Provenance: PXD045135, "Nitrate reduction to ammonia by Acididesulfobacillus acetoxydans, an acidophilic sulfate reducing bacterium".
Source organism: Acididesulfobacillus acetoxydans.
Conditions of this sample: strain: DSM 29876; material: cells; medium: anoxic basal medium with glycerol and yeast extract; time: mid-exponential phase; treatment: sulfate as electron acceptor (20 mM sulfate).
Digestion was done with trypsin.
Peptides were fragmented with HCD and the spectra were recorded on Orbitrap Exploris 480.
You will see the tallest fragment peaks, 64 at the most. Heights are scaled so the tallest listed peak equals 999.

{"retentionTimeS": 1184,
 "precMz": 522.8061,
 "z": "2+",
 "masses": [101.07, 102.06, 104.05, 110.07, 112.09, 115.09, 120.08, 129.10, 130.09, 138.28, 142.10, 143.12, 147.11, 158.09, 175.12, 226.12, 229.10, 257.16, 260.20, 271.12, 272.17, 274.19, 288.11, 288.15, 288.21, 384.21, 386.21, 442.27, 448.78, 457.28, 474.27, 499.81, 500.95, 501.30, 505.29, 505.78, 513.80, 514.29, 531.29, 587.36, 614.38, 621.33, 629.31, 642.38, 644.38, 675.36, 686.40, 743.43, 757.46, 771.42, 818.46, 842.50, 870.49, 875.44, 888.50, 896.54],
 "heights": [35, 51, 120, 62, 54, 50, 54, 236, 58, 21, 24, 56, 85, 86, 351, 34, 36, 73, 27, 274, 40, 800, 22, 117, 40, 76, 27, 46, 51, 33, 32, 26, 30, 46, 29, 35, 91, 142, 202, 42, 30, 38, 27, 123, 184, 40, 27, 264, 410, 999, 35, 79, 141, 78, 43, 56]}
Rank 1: MRLLGAEVR
P(correct): 0.99
Calculated monoisotopic mass: 1043.5910 Da; Precursor mass error: +6.4 ppm; Share of listed intensity explained: 77%; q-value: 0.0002; Source protein: Tryptophan synthase beta chain (trpB, A0A8S0VXM0); Residues: 193-201; Observed mass: 1043.598 Da; Order not fixed by the main ion series: none
Ions assigned:
102.06,E immonium
104.05,M immonium
112.09,R-NH3 immonium
158.09,y1-NH3
175.12,y1
257.16,y2-NH3
271.12,b2-NH3
274.19,y2
288.15,b2
384.21,b3-NH3
386.21,b7++
448.78,y8-NH3++
457.28,y8++
474.27,y4
513.80,parent-H2O++
514.29,parent-NH3++
531.29,y5
614.38,a6
642.38,b6
644.38,y6
743.43,a7
757.46,y7
771.42,b7
842.50,a8
870.49,b8
896.54,y8-NH3